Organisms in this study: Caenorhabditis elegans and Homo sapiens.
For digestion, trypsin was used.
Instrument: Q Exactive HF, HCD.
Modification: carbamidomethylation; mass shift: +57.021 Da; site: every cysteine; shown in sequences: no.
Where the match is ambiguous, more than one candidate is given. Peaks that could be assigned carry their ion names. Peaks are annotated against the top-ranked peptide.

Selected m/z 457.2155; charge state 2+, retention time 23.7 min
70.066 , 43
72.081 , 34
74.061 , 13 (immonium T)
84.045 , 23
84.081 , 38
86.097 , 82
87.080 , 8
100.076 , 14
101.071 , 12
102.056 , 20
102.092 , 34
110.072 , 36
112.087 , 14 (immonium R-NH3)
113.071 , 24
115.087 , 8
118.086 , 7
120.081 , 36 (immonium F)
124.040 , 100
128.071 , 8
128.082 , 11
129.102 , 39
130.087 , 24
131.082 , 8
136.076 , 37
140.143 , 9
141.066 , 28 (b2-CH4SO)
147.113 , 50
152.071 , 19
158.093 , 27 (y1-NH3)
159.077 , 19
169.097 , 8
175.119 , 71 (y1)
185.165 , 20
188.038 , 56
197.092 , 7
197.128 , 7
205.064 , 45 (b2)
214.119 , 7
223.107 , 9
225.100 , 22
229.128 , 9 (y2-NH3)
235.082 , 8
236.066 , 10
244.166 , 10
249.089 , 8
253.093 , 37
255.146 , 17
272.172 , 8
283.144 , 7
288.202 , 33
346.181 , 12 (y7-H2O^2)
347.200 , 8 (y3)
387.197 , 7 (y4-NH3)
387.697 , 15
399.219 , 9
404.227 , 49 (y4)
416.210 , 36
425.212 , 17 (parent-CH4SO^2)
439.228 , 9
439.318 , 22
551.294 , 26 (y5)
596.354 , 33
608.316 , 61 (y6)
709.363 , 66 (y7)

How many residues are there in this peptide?
Peptide length = 9 residues.

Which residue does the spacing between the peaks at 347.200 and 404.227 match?
Delta = 57.027; match: glycine (G) (residue mass 57.021).

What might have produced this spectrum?
GM[+15.9949]TGFGTAR
Estimated confidence: near certain, 99%
Lower-ranked matches: none close

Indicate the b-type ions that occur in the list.
b2.